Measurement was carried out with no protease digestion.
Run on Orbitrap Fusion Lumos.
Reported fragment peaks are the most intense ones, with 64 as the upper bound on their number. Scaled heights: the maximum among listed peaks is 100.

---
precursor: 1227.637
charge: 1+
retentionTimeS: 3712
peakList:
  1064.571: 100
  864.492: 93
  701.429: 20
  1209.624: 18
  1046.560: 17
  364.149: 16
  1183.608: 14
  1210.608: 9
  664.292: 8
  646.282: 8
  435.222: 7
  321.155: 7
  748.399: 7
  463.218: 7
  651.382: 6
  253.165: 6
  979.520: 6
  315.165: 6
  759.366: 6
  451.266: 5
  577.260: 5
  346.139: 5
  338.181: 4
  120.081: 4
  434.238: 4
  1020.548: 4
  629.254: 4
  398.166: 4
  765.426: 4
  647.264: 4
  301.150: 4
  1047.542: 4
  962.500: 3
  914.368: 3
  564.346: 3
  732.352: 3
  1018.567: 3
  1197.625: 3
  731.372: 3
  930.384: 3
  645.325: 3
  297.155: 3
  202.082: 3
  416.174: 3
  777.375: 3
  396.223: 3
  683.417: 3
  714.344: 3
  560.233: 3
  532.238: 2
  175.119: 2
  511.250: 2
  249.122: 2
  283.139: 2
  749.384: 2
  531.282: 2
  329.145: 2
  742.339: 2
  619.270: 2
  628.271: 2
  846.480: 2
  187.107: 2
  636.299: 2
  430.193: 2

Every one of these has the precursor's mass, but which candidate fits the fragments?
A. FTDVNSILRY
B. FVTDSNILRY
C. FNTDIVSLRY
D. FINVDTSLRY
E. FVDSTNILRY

A (FTDVNSILRY). Match counts for b and y ions: 14 for A, 8 for B, 4 for C, 4 for D and 6 for E.

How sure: 0.99
Peak labels: 120.081: immonium F, 202.082: int. NS, 249.122: b2, 283.139: int. VNS-H2O, 297.155: int. NSI-H2O, 301.150: int. VNS, 315.165: int. NSI, 329.145: int. DVN, 338.181: y2, 364.149: b3, 416.174: int. DVNS, 430.193: int. TDVN, 435.222: a4, 451.266: y3, 463.218: b4, 560.233: b5-NH3, 564.346: y4, 577.260: b5, 636.299: a6, 646.282: b6-H2O, 647.264: b6-NH3, 651.382: y5, 664.292: b6, 748.399: y6-NH3, 749.384: a7, 759.366: b7-H2O, 765.426: y6, 777.375: b7, 846.480: y7-H2O, 864.492: y7, 962.500: y8-NH3, 979.520: y8, 1018.567: a9, 1046.560: b9, 1209.624: precursor-H2O, 1210.608: precursor-NH3